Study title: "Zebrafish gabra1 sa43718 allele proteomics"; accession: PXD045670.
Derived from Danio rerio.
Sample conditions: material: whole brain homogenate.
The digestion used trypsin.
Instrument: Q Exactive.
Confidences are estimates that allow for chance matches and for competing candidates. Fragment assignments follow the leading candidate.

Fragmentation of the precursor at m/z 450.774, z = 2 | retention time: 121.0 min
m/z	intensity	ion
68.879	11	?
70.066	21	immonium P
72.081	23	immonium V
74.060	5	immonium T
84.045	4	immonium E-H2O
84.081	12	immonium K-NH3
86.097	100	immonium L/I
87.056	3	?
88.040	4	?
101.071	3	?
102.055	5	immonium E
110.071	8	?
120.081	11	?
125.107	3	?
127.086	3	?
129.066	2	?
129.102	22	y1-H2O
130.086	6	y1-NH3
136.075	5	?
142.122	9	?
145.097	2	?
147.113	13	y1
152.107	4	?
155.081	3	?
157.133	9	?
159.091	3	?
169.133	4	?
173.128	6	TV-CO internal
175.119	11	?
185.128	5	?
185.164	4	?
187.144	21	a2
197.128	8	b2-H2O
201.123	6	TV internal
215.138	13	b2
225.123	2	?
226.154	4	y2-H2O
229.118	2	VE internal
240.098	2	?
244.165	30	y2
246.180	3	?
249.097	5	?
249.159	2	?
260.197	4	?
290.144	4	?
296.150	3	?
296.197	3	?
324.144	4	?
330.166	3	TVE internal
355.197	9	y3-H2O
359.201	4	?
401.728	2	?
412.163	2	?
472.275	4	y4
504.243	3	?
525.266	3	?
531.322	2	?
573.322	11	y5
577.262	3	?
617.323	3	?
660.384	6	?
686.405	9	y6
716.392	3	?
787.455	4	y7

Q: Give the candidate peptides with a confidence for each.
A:
1. LTITVEPK (confident, 99%)

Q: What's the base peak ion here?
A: Ion: immonium L/I. m/z: 86.097. Corresponds to the immonium ion of leucine or isoleucine.

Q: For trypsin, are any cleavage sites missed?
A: The peptide contains none.